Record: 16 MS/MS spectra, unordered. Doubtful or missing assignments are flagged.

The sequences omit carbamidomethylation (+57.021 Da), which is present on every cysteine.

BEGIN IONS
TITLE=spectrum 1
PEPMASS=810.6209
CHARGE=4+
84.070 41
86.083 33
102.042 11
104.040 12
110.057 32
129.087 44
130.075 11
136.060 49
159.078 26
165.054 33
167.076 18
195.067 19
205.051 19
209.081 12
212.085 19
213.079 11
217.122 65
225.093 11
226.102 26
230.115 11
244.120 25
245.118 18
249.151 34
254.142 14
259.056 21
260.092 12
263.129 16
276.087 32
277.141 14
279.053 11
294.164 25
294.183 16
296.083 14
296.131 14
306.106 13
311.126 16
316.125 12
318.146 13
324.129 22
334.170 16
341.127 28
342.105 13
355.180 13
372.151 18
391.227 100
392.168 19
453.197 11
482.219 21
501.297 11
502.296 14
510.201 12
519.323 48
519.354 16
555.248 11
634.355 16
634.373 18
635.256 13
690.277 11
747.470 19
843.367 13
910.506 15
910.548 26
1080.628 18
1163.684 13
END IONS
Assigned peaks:
294.18 → y2
391.23 → y3
519.32 → y4
634.36 → y5
910.51 → y7
1080.63 → y9
502.30 → y4-NH3
Best candidate: M[+15.9949]QEAS[+79.9663]NGKDTM[+15.9949]TGHWEIMGLYIDKPFK [0.15]; or M[+15.9949]QEASNGKDTMT[+79.9663]GHWEIM[+15.9949]GLYIDKPFK [0.15]; or MQEASNGKDTM[+15.9949]T[+79.9663]GHWEIM[+15.9949]GLYIDKPFK [0.15]; or M[+15.9949]QEASNGKDT[+79.9663]M[+15.9949]TGHWEIMGLYIDKPFK [0.05]

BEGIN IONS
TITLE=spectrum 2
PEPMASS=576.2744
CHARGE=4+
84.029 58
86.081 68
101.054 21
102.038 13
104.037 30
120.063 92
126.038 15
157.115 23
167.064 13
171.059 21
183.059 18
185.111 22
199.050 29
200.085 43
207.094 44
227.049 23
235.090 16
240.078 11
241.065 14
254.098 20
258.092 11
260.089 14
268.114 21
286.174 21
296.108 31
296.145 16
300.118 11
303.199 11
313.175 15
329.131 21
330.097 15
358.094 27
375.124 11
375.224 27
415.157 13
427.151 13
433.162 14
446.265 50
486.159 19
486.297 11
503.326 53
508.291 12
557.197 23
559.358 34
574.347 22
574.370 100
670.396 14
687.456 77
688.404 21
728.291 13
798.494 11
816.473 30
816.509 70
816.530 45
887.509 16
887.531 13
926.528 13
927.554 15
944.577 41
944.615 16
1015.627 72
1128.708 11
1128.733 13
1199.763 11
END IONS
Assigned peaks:
503.33 → y4
574.37 → y5
687.46 → y6
816.51 → y7
508.29 → y9++
486.30 → y4-NH3
798.49 → y7-H2O
926.53 → y8-H2O
Best candidate: ESFS[+79.9663]PSEMQAIAQELASLRK [0.65]; or ES[+79.9663]FSPSEMQAIAQELASLRK [0.15]; or ESFSPS[+79.9663]EMQAIAQELASLRK [0.10]

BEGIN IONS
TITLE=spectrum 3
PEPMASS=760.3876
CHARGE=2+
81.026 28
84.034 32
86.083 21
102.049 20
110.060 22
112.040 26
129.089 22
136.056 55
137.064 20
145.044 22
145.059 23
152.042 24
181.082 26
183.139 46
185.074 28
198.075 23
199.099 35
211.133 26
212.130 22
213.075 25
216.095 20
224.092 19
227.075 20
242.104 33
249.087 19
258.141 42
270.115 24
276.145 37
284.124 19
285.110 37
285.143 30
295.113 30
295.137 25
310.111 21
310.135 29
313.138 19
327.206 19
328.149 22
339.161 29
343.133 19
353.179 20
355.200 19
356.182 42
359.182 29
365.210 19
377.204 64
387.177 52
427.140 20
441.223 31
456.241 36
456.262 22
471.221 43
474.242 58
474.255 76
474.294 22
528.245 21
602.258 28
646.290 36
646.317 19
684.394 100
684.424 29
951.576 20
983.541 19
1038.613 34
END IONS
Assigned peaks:
377.20 → y3
474.26 → y4
684.39 → y6
145.06 → b2
216.10 → b3
258.14 → y2-H2O
456.24 → y4-H2O
471.22 → b6-H3PO4
528.25 → b7-H3PO4
328.15 → int(PTE)
355.20 → int(SGPI)
Best candidate: SGAS[+79.9663]VSGPIPLPTEK [0.50]; or SGASVS[+79.9663]GPIPLPTEK [0.45]

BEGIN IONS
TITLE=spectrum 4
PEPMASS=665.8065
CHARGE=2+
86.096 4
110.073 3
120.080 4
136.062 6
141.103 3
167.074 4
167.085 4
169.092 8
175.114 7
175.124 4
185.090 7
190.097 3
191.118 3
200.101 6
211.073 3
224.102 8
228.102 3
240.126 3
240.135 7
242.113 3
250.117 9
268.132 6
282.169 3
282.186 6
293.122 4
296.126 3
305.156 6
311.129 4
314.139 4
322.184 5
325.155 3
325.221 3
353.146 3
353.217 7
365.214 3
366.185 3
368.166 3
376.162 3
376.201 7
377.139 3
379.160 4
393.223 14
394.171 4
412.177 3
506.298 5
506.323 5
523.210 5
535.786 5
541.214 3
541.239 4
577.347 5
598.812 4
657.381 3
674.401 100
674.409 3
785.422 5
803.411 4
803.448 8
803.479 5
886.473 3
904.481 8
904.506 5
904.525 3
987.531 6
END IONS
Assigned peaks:
322.18 → y2
393.22 → y3
577.35 → y5
674.40 → y6
803.45 → y7
904.48 → y8
305.16 → y2-NH3
376.20 → y3-NH3
657.38 → y6-NH3
785.42 → y7-H2O
886.47 → y8-H2O
987.53 → y9-H3PO4
228.10 → b3-H2O
353.22 → int(PAIA)
86.10 → immonium L/I
120.08 → immonium F
Best candidate: SGTT[+79.9663]TEPAIAFR [0.70]; or SGT[+79.9663]TTEPAIAFR [0.20]

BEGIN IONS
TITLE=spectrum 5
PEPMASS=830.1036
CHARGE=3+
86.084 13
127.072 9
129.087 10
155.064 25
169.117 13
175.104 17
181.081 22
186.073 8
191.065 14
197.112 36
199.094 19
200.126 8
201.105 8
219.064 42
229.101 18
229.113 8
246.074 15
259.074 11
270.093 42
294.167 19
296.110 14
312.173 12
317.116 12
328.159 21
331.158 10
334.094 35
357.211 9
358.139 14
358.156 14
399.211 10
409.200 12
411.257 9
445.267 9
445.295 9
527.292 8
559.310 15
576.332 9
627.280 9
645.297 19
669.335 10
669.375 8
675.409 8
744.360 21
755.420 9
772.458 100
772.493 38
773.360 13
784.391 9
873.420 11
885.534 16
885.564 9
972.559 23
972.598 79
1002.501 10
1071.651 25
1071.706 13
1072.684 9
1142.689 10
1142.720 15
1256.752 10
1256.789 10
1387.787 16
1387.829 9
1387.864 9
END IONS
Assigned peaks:
445.30 → y4
576.33 → y5
675.41 → y6
772.46 → y7
885.53 → y8
972.56 → y9
1071.65 → y10
1142.69 → y11
1387.79 → y13
645.30 → b6
744.36 → b7
873.42 → b8
559.31 → y5-NH3
755.42 → y7-NH3
627.28 → b6-H2O
399.21 → int(PVMA)
Best candidate: M[+15.9949]ADPTIVEEVMNAVSIPVMAKAR [0.90]

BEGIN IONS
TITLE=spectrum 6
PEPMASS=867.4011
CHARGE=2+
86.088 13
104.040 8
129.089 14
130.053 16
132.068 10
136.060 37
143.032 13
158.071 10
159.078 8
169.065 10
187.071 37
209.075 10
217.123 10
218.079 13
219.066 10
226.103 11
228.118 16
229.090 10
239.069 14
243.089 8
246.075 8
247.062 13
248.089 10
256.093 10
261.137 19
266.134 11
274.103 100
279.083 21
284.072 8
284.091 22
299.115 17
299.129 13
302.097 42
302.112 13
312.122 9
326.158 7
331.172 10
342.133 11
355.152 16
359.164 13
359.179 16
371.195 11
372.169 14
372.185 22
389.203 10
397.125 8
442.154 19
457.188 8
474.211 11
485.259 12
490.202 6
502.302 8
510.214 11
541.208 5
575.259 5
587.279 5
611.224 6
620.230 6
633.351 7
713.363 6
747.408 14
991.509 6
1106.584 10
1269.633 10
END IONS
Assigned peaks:
502.30 → y4
633.35 → y5
991.51 → y8
302.11 → b2
372.19 → y3-NH3
Best candidate: DWYYDMLNMLQNK [0.90]

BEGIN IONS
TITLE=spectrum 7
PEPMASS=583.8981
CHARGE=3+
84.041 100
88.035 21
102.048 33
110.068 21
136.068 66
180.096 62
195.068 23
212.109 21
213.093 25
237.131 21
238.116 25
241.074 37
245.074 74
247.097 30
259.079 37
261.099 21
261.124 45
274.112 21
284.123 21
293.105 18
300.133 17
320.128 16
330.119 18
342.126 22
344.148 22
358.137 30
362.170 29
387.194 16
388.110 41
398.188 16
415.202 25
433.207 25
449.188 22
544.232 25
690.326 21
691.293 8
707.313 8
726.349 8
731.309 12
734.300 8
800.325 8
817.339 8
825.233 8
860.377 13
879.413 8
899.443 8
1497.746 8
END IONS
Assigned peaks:
261.12 → b2
362.17 → b3
433.21 → b4
690.33 → b6
245.07 → y2-H2O
415.20 → b4-H2O
Best candidate: LM[+15.9949]TAEQYEEM[+15.9949]TQED [0.90]

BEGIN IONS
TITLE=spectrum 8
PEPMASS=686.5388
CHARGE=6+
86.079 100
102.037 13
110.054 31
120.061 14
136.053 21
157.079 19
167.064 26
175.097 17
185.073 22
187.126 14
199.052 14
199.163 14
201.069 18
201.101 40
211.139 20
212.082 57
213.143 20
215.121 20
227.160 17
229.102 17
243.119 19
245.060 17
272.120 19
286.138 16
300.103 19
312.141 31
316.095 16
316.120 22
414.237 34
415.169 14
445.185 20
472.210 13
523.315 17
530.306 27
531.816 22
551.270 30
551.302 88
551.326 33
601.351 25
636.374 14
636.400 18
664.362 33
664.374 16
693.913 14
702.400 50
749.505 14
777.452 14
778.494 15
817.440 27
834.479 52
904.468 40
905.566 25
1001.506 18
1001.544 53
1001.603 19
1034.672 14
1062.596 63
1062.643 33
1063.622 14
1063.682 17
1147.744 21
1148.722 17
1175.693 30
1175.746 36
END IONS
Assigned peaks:
530.31 → y4
601.35 → y5
702.40 → y6
1001.51 → y9
551.30 → b5
834.48 → b8
1062.60 → b10
531.82 → b10++
1175.69 → b11
523.32 → a5
414.24 → int(TAQL)
Best candidate: RVTGHLLGVEIPNPSMISEEVIIVAEDLTPSDTAQLNR [0.60]

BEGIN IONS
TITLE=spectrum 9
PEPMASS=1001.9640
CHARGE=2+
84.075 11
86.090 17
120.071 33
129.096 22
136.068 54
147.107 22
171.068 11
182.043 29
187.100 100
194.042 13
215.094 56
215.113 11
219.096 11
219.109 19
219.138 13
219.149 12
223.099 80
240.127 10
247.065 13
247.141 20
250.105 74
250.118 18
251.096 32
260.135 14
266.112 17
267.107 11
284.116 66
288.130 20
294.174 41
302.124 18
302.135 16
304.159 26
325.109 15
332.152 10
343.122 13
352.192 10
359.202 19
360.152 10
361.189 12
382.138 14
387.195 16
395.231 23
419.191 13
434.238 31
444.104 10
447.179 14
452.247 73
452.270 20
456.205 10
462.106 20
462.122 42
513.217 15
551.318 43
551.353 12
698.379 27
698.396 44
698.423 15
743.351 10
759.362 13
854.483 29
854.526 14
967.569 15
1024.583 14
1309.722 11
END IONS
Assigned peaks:
395.23 → y3
452.25 → y4
551.32 → y5
698.38 → y6
854.48 → y8
967.57 → y9
1024.58 → y10
302.14 → b3
434.24 → y4-H2O
447.18 → b4-H2O
Best candidate: DVSYMDS[+79.9663]TGLGVFVGTFK [0.75]; or DVSYMDST[+79.9663]GLGVFVGTFK [0.10]

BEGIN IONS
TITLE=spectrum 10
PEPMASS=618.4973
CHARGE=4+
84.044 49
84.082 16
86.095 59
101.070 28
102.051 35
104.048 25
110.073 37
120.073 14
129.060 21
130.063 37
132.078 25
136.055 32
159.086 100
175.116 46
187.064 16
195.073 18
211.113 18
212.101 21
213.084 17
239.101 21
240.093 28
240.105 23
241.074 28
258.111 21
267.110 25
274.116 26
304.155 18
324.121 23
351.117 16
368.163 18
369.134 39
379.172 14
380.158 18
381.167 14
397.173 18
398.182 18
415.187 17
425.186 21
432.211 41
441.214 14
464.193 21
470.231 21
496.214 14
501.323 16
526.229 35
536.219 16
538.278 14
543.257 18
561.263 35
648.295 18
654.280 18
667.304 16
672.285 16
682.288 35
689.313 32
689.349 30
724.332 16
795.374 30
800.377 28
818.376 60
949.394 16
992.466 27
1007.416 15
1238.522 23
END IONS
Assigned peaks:
175.12 → y1
561.26 → y4
689.31 → y5
818.38 → y6
949.39 → y7
667.30 → b6
724.33 → b7
795.37 → b8
398.18 → b8++
415.19 → y3-NH3
543.26 → y4-H2O
672.29 → y5-NH3
1238.52 → b12-H3PO4
258.11 → int(EGA)
84.04 → immonium E-H2O
86.10 → immonium L/I
101.07 → immonium Q
110.07 → immonium H
Best candidate: IGETHEGAS[+79.9663]QMDWMEQEQER [0.90]

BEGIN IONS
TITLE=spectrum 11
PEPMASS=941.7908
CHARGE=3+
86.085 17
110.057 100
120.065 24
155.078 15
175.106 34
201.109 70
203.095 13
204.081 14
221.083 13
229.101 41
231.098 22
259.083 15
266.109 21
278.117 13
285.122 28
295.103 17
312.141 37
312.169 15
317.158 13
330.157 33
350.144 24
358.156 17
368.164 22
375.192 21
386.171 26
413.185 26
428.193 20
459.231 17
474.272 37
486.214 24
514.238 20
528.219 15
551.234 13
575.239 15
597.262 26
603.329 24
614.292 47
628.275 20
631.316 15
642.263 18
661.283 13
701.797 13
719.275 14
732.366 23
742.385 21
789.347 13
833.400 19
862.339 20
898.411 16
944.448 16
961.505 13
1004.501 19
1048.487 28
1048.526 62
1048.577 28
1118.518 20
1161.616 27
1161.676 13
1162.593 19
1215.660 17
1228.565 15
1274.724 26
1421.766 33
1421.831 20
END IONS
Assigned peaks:
375.19 → y3
474.27 → y4
732.37 → y6
833.40 → y7
1048.49 → y9
614.29 → b5
628.28 → b11++
701.80 → b12++
944.45 → y8-NH3
459.23 → b4-H2O
551.23 → b10-NH3++
Best candidate: DITFHQFDGGHM[+15.9949]FLLSQTEEVAER [0.90]

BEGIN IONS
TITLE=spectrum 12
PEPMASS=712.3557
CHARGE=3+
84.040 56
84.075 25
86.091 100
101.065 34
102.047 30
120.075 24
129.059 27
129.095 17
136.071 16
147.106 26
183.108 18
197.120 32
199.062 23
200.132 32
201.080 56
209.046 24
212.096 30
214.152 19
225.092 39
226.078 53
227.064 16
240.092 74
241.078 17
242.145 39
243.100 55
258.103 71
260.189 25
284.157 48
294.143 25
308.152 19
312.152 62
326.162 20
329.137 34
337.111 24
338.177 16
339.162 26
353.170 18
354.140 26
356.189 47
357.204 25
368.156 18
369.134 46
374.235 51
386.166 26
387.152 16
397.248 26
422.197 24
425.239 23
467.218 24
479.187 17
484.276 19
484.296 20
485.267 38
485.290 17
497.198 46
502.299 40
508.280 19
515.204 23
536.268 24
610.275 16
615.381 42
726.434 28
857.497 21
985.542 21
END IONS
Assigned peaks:
374.24 → y3
502.30 → y4
615.38 → y5
857.50 → y7
985.54 → y8
387.15 → b4
515.20 → b5
485.27 → y4-NH3
369.13 → b4-H2O
497.20 → b5-H2O
610.28 → b6-H2O
Best candidate: EGAEQIIS[+79.9663]EIQNQLQNLK [0.90]

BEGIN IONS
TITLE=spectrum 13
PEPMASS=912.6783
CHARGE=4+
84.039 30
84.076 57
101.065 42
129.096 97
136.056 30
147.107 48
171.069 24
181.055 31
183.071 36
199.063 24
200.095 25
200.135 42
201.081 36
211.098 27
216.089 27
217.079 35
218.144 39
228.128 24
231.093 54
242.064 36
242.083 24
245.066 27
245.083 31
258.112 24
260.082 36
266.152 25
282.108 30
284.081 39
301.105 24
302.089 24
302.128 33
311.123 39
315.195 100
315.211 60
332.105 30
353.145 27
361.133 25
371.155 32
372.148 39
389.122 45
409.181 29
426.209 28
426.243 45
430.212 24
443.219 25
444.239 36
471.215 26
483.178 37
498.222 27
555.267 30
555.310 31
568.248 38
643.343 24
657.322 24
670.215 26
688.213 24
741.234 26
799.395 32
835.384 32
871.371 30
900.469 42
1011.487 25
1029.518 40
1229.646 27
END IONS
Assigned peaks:
444.24 → y4
643.34 → y6
101.07 → y2-NH3++
555.27 → y5-NH3
1011.49 → y9-H2O
688.21 → b7-H2O
Best candidate: GSDESDDAKTEAQVQSTAEAGQDVAKEEQAQEPAK [0.60]

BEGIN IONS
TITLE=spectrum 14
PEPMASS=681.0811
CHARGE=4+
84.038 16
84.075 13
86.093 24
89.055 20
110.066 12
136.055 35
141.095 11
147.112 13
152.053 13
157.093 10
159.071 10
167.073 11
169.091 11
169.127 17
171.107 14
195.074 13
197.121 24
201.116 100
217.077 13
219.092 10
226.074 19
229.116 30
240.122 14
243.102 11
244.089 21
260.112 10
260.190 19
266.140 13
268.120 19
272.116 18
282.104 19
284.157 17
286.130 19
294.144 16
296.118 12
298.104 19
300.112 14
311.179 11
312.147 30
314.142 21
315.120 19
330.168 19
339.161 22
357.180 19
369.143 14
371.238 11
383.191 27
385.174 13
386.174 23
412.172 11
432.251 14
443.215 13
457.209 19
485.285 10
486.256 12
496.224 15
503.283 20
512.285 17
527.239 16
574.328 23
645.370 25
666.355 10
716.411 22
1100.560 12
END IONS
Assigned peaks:
147.11 → y1
503.28 → y4
574.33 → y5
1100.56 → y11
229.12 → b2
330.17 → b3
486.26 → y4-NH3
383.19 → b4-H2O
666.36 → b7-H3PO4
Best candidate: DITAS[+79.9663]PVLSETAPTSAPSEAAAANEIK [0.60]; or DITASPVLS[+79.9663]ETAPTSAPSEAAAANEIK [0.10]; or DITASPVLSET[+79.9663]APTSAPSEAAAANEIK [0.05]; or DITASPVLSETAPTS[+79.9663]APSEAAAANEIK [0.05]

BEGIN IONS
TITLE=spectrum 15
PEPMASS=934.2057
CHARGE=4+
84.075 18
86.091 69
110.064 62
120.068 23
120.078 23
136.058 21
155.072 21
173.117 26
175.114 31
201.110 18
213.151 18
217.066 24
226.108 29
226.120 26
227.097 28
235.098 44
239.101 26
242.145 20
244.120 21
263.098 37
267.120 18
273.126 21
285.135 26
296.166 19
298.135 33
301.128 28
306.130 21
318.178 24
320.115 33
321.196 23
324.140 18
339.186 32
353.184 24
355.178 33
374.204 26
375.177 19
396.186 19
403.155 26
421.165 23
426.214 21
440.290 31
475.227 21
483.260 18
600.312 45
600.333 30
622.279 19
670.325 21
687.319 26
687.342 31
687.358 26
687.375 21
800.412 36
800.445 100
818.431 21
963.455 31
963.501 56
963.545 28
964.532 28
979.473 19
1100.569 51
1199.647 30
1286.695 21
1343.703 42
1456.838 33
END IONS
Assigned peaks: no ion series assigned
Best candidate: no peptide assigned

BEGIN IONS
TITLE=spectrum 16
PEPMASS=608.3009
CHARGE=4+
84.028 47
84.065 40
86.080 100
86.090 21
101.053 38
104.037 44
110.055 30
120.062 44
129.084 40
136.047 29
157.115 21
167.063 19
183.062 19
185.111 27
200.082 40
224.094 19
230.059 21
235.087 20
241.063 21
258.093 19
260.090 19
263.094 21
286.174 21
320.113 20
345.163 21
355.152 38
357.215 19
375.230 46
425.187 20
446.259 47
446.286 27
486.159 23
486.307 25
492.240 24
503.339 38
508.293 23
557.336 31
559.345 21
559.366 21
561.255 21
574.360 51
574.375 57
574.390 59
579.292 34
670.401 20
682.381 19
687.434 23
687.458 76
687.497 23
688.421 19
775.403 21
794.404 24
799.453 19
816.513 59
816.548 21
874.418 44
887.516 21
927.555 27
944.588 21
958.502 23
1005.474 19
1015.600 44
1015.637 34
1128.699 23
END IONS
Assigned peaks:
503.34 → y4
574.36 → y5
687.46 → y6
1015.60 → y9
508.29 → y9++
492.24 → b4
486.31 → y4-NH3
557.34 → y5-NH3
799.45 → y7-NH3
Best candidate: KESFS[+79.9663]PSEMQAIAQELASLRK [0.70]; or KESFSPS[+79.9663]EMQAIAQELASLRK [0.15]

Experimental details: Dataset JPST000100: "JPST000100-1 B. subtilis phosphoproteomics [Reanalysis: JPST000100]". Species of origin: Bacillus subtilis. The peptides come from proteins digested with trypsin. The instrument in this experiment was TripleTOF 5600.